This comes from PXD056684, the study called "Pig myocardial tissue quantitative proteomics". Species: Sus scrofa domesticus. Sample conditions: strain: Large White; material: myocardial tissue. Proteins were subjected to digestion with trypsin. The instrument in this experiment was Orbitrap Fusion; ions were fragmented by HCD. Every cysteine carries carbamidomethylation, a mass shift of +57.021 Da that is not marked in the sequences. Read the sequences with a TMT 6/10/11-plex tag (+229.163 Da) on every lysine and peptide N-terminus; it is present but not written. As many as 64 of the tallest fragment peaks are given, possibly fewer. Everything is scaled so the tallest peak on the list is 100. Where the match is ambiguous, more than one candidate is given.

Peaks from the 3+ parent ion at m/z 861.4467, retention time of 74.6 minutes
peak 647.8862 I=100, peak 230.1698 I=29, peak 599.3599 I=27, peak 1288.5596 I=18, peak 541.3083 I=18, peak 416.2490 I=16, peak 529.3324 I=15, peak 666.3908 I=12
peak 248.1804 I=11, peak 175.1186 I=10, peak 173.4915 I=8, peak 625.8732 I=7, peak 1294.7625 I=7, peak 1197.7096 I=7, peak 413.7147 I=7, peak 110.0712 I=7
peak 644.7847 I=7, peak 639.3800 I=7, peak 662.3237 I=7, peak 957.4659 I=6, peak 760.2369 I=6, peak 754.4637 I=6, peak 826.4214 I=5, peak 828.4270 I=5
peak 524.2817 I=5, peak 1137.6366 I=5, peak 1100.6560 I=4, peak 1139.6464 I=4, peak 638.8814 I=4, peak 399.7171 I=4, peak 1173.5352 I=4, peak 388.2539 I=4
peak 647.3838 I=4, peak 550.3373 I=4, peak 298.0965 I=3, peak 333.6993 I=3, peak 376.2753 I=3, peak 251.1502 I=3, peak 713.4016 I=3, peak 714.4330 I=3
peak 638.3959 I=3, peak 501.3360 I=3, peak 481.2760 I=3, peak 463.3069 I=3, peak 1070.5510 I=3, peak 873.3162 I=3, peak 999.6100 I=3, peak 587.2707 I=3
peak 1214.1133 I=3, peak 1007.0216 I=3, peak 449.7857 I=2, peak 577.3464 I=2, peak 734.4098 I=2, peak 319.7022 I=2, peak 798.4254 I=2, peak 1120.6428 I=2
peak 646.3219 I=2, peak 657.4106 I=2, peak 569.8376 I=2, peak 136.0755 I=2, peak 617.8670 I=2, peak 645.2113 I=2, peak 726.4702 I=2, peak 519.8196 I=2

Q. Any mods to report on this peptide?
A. No reportable modification.

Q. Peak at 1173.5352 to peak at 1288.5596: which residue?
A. The gap is 115.0244, which matches aspartate (D), residue mass 115.0269.

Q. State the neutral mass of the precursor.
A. The expression (m/z − 1.00728) × 3 evaluates to 2581.318 Da.

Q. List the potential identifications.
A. WLHCMTDDPPTTKPPTAR
Reliability: 0.99

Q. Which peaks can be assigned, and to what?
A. 647.8862 is y10^2+; 230.1698 is cleaved tag; 599.3599 is y9^2+; 1288.5596 is b8; 541.3083 is y5; 416.2490 is b1; 529.3324 is b2; 666.3908 is b3; 175.1186 is y1; 1294.7625 is y10; 1197.7096 is y9; 413.7147 is b4^2+; 110.0712 is immonium H; 644.7847 is b8^2+; 957.4659 is b5; 754.4637 is internal PPTTK; 826.4214 is b4; 524.2817 is y5-NH3; 1100.6560 is y8; 638.8814 is y10-H2O^2+; 1173.5352 is b7; 388.2539 is a1; 298.0965 is internal HC; 333.6993 is b3^2+; 251.1502 is internal LH; 638.3959 is a3; 501.3360 is a2; 999.6100 is y7; 587.2707 is b7^2+; 449.7857 is y6^2+; 798.4254 is a4; 657.4106 is internal PTTK